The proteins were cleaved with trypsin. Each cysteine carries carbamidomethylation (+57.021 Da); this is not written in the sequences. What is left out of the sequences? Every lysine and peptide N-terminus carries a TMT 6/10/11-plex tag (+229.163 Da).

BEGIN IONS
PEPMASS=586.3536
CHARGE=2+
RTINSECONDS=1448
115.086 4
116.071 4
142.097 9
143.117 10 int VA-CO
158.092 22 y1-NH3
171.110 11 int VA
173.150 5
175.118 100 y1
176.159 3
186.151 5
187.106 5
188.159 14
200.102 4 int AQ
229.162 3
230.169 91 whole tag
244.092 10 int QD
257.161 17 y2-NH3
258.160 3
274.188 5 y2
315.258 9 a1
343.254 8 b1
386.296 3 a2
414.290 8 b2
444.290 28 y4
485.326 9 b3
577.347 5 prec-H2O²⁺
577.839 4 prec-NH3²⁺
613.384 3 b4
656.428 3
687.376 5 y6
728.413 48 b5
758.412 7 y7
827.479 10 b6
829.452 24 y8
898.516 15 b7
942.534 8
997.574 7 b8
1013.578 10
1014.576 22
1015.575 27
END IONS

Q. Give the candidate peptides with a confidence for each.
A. LAAQDVAVR, probability 0.99